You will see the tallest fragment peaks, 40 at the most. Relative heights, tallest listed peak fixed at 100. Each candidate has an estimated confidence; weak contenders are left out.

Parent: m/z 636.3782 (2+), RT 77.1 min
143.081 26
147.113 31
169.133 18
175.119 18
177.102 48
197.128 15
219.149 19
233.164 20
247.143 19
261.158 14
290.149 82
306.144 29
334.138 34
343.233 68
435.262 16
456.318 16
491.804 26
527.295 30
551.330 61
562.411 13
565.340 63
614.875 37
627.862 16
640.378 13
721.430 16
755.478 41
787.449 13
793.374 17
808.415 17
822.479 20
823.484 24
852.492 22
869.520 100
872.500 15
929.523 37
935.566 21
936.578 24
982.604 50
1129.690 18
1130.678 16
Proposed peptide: [Carbamyl]-VFLNGNKLPVK
Estimated confidence: near certain
Alternatives: nothing close
Mods: carbamylation on the N-terminus; Theoretical neutral mass: 1270.7398 Da; Error: +1.6 ppm; Share of listed intensity explained: 56%; Backbone bonds with an ion: 7 of 10; Taxon: Homo sapiens; Order not shown by the fragments: G5-K7, P9-V10
Peak assignments: 143.081 b1, 147.113 y1, 169.133 int. PV-CO, 197.128 int. PV, 233.164 int. FL-CO, 261.158 int. FL, 290.149 b2, 343.233 y3, 435.262 y8^2, 456.318 y4, 491.804 y9^2, 565.340 y10^2, 627.862 precursor-NH3^2, 755.478 y7, 852.492 y8-NH3, 869.520 y8, 929.523 b8, 982.604 y9

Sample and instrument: The sample comes from Homo sapiens. Recorded for this sample: strain: NB4; material: cells; medium: RPMI-1640; method: label-free nanoLC-MS/MS, Q Exactive, Top10 HCD. The digestion used trypsin. Fragment ions were generated by HCD.